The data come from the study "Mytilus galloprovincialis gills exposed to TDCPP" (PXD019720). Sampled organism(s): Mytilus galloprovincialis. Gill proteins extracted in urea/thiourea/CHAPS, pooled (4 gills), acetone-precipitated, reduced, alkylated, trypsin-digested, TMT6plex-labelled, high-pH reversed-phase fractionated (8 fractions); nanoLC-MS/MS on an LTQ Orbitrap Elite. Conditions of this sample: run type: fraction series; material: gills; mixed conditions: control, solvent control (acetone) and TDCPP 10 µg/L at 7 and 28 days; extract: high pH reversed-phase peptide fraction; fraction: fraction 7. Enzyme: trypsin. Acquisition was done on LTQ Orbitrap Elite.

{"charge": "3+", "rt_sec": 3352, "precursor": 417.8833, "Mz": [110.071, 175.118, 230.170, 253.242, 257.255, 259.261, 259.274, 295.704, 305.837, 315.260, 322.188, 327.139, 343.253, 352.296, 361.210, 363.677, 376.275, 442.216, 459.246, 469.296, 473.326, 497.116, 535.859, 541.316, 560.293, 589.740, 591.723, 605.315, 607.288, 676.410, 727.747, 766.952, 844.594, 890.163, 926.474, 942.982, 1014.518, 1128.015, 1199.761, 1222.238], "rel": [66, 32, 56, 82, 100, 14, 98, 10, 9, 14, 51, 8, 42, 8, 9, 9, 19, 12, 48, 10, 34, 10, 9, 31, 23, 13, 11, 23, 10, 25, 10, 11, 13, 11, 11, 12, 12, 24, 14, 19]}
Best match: (tmt)-LM(ox)DSTHFR (confident, 99%)
Elemental formula: C51[13C]4H87N14[15N]O16S | Monoisotopic mass: 1250.6280 Da | Backbone bonds with an ion: 6 of 7 | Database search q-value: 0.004 | Neutral mass: 1250.628 Da | Order not fixed by the main ion series: M2-D3
Peak identities:
- 110.07: immonium H
- 230.17: whole tag
- 322.19: y2
- 459.25: y3
- 343.25: b1
- 175.12: y1
- 541.32: b3-CH4SO
- 605.32: b3
- 560.29: y4
- 315.26: a1
- 442.22: y3-NH3